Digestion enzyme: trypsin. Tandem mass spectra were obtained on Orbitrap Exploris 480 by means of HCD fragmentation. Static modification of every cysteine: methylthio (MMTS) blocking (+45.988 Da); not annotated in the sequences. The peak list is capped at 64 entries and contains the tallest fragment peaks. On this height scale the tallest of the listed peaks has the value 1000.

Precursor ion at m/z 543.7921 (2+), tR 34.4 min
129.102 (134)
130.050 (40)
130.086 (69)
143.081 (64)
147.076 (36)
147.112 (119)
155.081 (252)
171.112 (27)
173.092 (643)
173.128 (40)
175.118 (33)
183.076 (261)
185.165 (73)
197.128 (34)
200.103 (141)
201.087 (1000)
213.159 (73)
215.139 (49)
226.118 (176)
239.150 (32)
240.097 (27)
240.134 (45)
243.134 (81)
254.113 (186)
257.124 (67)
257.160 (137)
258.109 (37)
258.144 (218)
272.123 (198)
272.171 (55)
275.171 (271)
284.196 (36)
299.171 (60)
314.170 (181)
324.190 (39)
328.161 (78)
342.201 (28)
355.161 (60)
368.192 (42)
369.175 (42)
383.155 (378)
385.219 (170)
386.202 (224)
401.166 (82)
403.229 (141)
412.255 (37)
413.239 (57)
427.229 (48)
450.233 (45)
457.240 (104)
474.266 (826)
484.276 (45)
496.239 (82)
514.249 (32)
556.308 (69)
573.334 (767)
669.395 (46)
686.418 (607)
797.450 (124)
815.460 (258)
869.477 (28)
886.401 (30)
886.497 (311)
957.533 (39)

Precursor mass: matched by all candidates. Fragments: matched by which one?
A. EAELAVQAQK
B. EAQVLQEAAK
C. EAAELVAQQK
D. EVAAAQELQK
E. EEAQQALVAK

EAAELVAQQK, labeled C. Tally of matched b and y ions: 8 for A, 4 for B, 13 for C, 3 for D and 2 for E.

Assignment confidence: confident, 99%
Peak annotations: b2 201.087; y4 474.266; y5 573.334; a2 173.092; y6 686.418; b4-H2O 383.155; y8 886.497; y2 275.171; b2-H2O 183.076; y7 815.460; y3-NH3 386.202; y2-NH3 258.144; b3 272.123; b3-H2O 254.113; internal-AEL 314.170; y3-H2O 385.219; internal-AQ 200.103; y3 403.229; y2-H2O 257.160; y1-H2O 129.102; y7-H2O 797.450; y1 147.112; y4-NH3 457.240; b4 401.166; b5-H2O 496.239; internal-EL 243.134; internal-AQQ 328.161; internal-LV-CO 185.165; internal-LV 213.159; y1-NH3 130.086; y5-NH3 556.308; internal-QQ 257.124; internal-AA 143.081; internal-VAQ 299.171; internal-AELV 413.239; internal-EL-CO 215.139; internal-VAQQ 427.229; y6-NH3 669.395; internal-ELV-H2O 324.190; y9 957.533; internal-LVAQ 412.255; internal-LVA 284.196; b5 514.249; internal-ELV 342.201; y8-NH3 869.477; internal-VA 171.112